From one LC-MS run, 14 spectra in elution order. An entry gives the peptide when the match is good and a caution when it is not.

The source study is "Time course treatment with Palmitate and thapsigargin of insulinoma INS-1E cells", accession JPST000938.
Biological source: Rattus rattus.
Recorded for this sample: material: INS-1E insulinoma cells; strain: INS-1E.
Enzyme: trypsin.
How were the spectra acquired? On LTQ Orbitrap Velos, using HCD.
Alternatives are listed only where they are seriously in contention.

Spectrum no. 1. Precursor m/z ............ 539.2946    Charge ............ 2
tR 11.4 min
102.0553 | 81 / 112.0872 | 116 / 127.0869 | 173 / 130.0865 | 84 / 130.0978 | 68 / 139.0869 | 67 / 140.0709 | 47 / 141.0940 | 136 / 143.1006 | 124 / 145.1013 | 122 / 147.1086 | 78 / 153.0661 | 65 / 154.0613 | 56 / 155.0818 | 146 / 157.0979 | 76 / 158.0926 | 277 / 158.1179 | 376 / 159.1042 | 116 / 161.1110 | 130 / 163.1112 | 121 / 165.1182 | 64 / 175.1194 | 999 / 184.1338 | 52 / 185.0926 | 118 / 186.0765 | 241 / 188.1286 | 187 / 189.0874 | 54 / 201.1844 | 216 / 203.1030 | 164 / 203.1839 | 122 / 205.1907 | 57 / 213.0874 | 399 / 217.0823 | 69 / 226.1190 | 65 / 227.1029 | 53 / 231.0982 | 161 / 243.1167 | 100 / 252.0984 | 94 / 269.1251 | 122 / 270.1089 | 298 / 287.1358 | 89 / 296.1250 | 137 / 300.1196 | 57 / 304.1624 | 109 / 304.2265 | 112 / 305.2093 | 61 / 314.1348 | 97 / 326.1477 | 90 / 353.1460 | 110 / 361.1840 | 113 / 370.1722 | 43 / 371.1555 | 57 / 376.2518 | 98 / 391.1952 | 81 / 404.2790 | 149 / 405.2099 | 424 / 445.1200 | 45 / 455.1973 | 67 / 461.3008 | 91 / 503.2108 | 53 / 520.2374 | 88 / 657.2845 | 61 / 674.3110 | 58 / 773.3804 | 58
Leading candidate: (+304.21)-VGPDTER
Reliability: 90%
Protein match: Ubiquitin-like modifier-activating enzyme 1 (Uba1, Q5U300)
Matched peaks:
175.12 y1
405.21 y3
270.11 GPD internal
158.09 y1-NH3
404.28 b1
296.13 PDT-H2O internal
112.09 immonium R-NH3
304.16 y2
314.13 PDT internal
461.30 b2
287.14 y2-NH3
520.24 y4
102.06 immonium E
305.21 cleaved tag
657.28 y6-NH3
674.31 y6
371.16 GPDT internal
503.21 y4-NH3

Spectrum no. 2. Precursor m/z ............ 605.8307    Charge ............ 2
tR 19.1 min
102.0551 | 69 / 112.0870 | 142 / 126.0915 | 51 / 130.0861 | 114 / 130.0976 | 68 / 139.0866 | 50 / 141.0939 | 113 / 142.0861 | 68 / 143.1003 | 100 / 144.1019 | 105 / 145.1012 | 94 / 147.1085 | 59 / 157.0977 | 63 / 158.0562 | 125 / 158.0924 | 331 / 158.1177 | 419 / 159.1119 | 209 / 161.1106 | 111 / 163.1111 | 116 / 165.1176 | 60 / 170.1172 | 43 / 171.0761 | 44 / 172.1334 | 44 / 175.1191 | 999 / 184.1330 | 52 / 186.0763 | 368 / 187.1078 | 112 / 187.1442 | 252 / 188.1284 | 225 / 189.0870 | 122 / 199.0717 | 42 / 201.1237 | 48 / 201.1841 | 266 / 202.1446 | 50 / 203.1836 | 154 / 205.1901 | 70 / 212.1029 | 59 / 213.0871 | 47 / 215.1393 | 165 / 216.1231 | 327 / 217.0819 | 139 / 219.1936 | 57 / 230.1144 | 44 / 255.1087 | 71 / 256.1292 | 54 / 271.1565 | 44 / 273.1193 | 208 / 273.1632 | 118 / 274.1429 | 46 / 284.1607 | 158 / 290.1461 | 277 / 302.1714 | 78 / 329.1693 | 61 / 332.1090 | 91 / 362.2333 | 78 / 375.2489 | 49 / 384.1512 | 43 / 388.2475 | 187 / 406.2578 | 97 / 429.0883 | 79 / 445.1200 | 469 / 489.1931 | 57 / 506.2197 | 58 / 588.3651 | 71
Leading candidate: (+304.21)-TLSVSEDR
Reliability: 99%
Protein match: F-box/WD repeat-containing protein 2 (Fbxw2, B2RZ17)
Matched peaks:
175.12 y1
158.09 y1-NH3
290.15 y2
273.12 y2-NH3
112.09 immonium R-NH3
406.26 b1
332.11 SED internal
588.37 b3-H2O
102.06 immonium E
506.22 y4
489.19 y4-NH3
256.13 SVS-H2O internal
274.14 SVS internal

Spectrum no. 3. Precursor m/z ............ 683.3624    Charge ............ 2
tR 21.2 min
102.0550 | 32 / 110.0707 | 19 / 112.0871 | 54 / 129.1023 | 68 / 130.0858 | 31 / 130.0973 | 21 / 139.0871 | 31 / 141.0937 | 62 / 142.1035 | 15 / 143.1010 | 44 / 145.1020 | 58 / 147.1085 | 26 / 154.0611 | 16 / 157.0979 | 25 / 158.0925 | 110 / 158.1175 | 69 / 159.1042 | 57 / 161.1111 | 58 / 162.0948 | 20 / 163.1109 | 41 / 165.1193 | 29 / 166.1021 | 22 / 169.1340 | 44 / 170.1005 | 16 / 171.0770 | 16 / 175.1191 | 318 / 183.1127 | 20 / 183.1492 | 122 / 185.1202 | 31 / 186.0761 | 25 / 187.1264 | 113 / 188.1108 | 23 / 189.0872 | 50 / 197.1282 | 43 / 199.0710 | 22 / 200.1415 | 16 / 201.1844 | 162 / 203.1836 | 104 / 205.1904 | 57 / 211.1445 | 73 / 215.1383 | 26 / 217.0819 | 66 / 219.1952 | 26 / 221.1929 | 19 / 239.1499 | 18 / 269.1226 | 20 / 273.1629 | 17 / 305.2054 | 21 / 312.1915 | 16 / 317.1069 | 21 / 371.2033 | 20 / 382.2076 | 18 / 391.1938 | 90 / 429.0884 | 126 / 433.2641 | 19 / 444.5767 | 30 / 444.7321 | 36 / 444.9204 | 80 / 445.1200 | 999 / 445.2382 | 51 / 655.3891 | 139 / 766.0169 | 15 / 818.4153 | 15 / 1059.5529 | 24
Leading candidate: no reliable match

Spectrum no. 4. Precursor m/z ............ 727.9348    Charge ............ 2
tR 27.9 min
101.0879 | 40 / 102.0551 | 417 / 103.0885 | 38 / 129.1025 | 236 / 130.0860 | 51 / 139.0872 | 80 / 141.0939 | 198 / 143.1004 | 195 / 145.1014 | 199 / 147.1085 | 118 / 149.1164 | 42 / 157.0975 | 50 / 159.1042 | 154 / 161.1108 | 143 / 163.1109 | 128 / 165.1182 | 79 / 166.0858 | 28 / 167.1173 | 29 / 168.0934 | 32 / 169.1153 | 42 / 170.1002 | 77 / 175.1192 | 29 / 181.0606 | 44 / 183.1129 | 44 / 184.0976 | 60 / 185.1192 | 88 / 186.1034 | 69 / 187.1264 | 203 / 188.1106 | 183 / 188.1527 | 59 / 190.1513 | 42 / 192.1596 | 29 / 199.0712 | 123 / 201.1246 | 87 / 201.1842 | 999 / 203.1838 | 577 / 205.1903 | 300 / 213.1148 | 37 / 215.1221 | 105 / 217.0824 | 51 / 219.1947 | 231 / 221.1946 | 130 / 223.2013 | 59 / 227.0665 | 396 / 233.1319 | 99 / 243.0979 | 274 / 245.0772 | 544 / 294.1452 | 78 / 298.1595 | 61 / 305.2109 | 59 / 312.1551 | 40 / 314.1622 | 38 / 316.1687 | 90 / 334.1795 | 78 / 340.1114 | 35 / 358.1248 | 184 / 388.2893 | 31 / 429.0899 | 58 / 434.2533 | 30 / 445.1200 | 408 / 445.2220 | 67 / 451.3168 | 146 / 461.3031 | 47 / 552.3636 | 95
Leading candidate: (+42.01)-AEDIK(+304.21)TK(+304.21)
Reliability: 75%
Matched peaks:
102.06 immonium E
243.10 b2
358.12 b3
451.32 y1
552.36 y2
305.21 cleaved tag
340.11 b3-H2O

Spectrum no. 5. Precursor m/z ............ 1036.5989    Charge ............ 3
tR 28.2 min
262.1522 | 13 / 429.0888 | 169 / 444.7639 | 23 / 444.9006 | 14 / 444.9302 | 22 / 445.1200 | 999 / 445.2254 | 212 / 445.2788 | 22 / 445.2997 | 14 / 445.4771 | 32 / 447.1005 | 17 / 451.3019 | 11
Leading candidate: unidentified

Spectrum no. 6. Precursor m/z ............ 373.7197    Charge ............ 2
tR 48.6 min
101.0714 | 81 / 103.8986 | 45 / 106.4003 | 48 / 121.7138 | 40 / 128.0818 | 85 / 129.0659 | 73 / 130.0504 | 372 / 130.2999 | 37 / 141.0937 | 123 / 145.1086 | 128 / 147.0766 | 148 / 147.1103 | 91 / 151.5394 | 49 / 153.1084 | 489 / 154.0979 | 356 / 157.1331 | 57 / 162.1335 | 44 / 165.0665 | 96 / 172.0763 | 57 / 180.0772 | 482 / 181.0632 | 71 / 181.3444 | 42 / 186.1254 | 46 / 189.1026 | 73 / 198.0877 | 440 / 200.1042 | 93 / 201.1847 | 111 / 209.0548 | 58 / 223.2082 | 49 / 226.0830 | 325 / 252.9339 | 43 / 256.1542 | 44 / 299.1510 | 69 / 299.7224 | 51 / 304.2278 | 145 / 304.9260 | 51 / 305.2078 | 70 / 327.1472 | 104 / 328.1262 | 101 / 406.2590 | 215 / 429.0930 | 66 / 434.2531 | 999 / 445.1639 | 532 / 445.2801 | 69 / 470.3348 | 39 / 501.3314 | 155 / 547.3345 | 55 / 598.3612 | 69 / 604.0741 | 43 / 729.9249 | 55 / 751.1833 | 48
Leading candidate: not identified

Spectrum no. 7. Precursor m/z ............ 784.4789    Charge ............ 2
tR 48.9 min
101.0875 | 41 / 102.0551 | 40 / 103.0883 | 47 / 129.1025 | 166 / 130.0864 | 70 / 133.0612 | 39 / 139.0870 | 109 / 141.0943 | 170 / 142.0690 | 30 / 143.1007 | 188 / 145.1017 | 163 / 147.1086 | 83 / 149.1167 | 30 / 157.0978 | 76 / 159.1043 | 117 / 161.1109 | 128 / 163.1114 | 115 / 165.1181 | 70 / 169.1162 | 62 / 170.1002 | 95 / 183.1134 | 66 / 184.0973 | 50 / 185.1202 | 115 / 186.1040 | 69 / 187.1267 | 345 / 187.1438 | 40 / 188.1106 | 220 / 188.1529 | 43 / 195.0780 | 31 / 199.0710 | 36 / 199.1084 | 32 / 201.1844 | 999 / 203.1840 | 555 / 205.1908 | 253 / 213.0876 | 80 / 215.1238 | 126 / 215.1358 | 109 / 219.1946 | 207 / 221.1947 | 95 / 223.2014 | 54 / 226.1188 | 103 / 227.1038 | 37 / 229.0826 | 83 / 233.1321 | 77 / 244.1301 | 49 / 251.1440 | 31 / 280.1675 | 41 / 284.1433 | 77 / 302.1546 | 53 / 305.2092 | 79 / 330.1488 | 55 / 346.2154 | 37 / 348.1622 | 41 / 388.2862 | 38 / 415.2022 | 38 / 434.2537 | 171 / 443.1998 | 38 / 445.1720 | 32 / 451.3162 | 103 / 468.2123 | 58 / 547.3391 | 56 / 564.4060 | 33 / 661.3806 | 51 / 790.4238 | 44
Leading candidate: (+42.01)-ADK(+304.21)ETLLK(+304.21)
Reliability: 90%
Protein match: Protein HTATIP2 (Htatip2, B0BNF8)
Matched peaks:
451.32 y1
229.08 b2
305.21 cleaved tag
661.38 b3
790.42 b4
102.06 immonium E
564.41 y2

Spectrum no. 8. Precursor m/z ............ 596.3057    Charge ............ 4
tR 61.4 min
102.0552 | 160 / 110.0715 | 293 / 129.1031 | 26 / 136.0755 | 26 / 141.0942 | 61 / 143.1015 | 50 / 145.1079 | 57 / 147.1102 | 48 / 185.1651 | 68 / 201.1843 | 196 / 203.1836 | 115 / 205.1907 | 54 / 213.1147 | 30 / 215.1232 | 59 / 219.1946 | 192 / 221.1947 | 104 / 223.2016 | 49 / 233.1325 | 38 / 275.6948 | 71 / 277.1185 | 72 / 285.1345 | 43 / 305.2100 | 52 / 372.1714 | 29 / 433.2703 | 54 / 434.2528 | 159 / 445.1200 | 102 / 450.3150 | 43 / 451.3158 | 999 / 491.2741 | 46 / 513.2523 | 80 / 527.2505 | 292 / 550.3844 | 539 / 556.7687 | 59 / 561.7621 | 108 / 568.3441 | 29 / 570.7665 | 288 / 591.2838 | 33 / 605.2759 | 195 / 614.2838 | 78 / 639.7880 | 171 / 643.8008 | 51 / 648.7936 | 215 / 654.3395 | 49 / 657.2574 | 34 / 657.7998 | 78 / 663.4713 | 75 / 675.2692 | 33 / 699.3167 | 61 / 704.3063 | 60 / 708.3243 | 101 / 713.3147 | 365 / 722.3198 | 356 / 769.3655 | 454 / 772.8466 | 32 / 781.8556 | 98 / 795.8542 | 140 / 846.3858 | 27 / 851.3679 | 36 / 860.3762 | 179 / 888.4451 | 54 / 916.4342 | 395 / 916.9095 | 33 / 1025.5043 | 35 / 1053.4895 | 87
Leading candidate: (+304.21)-EGYDFHSSSEFEIVK(+304.21)
Reliability: 99%
Protein match: Alpha-centractin (Actr1a, P85515)
Matched peaks:
451.32 y1
550.38 y2
769.37 b4
916.43 b5
713.31 b10-H2O++
722.32 b10++
110.07 immonium H
527.25 b6++
570.77 b7++
648.79 b9-H2O++
605.28 b8-H2O++
860.38 b12++
102.06 immonium E
434.25 b1
795.85 b11++
561.76 b7-H2O++
1053.49 b6
614.28 b8++
657.80 b9++
663.47 y3
277.12 EF internal
275.69 y2++
888.45 a5
305.21 cleaved tag
654.34 b3
491.27 b2
285.13 FH internal
851.37 b12-H2O++
1025.50 a6
916.91 b13++
372.17 FHS internal
136.08 immonium Y

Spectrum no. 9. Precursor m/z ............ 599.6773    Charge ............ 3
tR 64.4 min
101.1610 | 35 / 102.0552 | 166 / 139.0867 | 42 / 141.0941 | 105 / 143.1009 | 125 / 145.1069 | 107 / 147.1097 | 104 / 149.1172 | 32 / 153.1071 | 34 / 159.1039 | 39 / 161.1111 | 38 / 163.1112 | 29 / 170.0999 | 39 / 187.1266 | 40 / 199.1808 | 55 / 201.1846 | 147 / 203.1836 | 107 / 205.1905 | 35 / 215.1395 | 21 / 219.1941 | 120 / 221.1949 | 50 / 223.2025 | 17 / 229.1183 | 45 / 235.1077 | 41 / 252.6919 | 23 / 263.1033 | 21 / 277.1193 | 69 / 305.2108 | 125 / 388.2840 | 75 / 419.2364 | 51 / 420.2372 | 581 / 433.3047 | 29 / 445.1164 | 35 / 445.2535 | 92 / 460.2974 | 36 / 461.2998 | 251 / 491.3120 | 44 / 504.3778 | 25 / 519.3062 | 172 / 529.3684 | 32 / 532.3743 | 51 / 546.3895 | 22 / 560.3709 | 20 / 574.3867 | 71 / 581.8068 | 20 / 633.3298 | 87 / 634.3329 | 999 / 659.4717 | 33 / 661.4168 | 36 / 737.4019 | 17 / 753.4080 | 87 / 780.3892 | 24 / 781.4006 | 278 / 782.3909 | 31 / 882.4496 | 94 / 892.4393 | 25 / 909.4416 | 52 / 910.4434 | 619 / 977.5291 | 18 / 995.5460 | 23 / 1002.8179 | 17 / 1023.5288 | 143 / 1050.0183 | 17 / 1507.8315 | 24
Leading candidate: unidentified

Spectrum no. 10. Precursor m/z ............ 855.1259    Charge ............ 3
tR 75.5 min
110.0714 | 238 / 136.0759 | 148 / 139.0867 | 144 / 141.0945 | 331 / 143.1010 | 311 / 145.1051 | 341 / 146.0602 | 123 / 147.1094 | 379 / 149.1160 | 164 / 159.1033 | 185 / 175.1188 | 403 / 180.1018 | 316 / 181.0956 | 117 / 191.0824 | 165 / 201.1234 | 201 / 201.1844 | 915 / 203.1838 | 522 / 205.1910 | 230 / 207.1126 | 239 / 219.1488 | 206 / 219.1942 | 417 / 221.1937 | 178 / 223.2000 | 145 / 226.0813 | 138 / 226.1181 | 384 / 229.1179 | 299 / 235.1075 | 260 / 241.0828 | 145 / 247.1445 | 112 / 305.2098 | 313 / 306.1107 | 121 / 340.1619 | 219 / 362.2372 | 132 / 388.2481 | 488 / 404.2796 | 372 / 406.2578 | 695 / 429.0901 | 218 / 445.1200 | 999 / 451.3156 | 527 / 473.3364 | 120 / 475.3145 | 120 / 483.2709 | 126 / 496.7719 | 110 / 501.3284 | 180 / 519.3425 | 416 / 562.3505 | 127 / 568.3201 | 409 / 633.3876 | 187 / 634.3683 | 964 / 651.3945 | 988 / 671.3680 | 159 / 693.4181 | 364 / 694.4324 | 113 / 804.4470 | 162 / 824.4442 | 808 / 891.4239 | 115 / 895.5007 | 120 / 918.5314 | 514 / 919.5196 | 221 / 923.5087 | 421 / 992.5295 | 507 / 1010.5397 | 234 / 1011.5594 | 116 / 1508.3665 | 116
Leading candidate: unidentified

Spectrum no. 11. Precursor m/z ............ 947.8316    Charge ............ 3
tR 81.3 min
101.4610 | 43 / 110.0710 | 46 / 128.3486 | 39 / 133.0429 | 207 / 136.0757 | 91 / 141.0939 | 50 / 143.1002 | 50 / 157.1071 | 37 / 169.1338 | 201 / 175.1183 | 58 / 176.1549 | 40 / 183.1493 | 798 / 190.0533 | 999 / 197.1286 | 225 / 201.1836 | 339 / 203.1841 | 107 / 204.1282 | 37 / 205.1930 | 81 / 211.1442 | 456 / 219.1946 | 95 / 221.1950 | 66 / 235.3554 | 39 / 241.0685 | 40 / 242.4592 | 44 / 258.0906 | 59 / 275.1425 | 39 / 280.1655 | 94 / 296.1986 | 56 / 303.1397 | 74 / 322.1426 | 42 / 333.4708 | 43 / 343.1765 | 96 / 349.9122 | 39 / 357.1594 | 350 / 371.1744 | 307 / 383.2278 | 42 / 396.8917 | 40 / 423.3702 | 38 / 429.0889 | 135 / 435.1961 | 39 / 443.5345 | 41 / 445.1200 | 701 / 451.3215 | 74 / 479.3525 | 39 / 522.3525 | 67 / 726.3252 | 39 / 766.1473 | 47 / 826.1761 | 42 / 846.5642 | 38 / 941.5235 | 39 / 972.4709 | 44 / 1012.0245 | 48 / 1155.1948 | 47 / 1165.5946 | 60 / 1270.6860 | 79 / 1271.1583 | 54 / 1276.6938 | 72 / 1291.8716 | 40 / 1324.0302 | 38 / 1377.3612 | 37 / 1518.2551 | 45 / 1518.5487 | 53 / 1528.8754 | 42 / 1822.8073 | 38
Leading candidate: no peptide assigned

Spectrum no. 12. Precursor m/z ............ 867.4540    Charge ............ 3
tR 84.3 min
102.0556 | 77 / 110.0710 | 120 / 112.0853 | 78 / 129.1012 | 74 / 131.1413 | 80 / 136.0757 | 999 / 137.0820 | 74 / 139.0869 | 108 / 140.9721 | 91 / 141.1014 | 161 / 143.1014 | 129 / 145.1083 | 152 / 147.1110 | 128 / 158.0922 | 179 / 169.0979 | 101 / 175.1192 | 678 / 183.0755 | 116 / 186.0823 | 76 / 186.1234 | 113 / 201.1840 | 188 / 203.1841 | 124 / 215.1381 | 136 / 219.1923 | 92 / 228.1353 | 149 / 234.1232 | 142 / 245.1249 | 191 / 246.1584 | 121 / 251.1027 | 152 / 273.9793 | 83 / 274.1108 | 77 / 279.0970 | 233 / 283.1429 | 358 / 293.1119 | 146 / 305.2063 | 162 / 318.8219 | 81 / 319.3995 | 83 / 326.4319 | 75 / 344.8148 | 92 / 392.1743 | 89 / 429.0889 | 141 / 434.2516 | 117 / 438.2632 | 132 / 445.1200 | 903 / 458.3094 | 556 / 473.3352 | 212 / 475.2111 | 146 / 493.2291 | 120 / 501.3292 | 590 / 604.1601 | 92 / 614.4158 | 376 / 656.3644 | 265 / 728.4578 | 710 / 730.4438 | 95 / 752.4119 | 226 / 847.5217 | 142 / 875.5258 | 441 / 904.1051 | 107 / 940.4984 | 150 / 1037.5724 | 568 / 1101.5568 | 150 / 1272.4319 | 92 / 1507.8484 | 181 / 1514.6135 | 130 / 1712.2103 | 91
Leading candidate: unknown

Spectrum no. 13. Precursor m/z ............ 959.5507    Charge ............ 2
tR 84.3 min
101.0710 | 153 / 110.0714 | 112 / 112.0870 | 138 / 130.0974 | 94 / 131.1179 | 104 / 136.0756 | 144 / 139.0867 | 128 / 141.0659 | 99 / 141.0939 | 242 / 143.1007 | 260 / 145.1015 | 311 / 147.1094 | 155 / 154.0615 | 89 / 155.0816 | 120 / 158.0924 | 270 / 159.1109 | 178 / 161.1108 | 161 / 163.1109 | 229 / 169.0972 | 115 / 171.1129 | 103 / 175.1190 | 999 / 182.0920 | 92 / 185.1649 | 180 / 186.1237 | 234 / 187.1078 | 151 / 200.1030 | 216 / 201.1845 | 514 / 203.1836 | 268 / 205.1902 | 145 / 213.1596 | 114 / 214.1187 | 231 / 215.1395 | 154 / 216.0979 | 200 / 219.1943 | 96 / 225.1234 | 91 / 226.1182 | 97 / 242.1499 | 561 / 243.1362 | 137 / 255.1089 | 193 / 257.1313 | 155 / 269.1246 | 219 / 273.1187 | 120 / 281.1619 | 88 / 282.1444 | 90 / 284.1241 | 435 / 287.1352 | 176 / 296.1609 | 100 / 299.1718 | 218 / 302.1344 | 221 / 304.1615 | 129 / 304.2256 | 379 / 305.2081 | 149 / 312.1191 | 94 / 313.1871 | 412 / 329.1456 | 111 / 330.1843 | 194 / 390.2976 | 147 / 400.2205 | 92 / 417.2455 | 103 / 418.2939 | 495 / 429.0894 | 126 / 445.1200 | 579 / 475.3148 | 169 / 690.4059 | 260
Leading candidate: (+304.21)-LGTNVDSVLQAVIER
Reliability: 90%
Protein match: Similar to expressed sequence AA407526 isoform a (Predicted) (Guf1, A6JD91)
Matched peaks:
175.12 y1
418.29 b1
284.12 VDS-H2O internal
313.19 LQA internal
158.09 y1-NH3
690.41 b4
302.13 VDS internal
299.17 QAV internal
255.11 GTN-H2O internal
287.14 y2-NH3
475.31 b2
101.07 immonium Q
305.21 cleaved tag
390.30 a1
112.09 immonium R-NH3
304.16 y2
273.12 GTN internal
329.15 NVD internal
417.25 y3
400.22 y3-NH3

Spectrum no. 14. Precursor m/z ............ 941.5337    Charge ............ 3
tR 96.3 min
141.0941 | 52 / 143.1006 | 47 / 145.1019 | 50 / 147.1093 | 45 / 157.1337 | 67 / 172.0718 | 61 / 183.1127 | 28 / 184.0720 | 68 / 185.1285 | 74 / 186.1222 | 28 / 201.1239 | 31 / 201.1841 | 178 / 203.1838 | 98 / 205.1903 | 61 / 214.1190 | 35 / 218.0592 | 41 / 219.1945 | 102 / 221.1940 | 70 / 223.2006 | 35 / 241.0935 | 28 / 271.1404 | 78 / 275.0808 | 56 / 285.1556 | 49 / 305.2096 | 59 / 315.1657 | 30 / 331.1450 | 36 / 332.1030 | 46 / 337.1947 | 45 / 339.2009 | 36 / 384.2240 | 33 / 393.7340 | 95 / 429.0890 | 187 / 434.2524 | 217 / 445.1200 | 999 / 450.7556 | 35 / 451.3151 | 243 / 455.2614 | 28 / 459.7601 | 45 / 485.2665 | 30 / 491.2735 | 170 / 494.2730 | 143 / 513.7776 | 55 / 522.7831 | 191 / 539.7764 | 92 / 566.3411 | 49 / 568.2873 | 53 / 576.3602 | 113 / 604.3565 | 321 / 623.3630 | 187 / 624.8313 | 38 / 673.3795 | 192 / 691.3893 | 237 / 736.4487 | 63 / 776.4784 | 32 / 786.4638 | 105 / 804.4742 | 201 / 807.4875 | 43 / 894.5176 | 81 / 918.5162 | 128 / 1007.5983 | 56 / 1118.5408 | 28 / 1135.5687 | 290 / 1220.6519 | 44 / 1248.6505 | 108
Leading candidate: (+304.21)-EGISINC(+57.02)GLLALGNVISALGDK(+304.21)
Reliability: 99%
Matched peaks:
604.36 b3
1135.57 b8
451.32 y1
691.39 b4
434.25 b1
804.47 b5
673.38 b4-H2O
623.36 y3
491.27 b2
918.52 b6
576.36 a3
1248.65 b9
786.46 b5-H2O
894.52 y6
271.14 GNV internal
185.13 LA internal
157.13 LA-CO internal
736.45 y4
172.07 GN internal
305.21 cleaved tag
1007.60 y7
275.08 NC(+57.02) internal
285.16 LGN internal
566.34 y2
332.10 NC(+57.02)G internal
1220.65 a9
807.49 y5
218.06 C(+57.02)G internal
331.15 C(+57.02)GL internal
214.12 NV internal
384.22 LGNV internal
776.48 a5
201.12 IS internal
315.17 SIN internal
186.12 NV-CO internal
1118.54 b8-NH3
183.11 IS-H2O internal